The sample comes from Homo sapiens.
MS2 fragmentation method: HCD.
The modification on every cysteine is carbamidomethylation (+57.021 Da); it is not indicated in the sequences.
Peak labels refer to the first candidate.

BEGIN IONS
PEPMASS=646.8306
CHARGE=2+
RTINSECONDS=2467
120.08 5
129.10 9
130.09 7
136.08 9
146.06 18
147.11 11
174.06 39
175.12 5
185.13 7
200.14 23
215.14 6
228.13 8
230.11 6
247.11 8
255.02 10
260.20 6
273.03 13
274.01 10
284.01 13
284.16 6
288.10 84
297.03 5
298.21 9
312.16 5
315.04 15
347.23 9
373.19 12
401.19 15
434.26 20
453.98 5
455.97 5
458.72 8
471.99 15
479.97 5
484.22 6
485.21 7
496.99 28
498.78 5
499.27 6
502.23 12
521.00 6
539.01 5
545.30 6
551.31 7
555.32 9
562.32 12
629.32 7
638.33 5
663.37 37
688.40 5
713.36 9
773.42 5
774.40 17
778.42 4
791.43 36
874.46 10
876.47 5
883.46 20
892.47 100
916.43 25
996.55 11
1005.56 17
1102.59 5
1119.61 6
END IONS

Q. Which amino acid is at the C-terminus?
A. Lysine, written K.

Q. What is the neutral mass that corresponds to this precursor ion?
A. 1291.647 Da; that is (m/z − 1.00728) times 2.

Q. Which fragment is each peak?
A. 129.10 [y1-18], 130.09 [y1-17], 146.06 [a1], 147.11 [y1], 174.06 [b1], 200.14 [internal NL-28], 215.14 [internal LT], 228.13 [internal NL], 230.11 [internal TQ], 260.20 [y2], 288.10 [b2], 347.23 [y3], 373.19 [a3], 401.19 [b3], 434.26 [y4], 484.22 [b4-18], 485.21 [b4-17], 502.23 [b4], 545.30 [y5-17], 562.32 [y5], 663.37 [y6], 773.42 [y7-18], 774.40 [y7-17], 791.43 [y7], 874.46 [y8-18], 892.47 [y8], 1005.56 [y9], 1119.61 [y10]

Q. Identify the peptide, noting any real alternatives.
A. [+42.0106]-MNLTQTQSSLK
Est. probability: 99%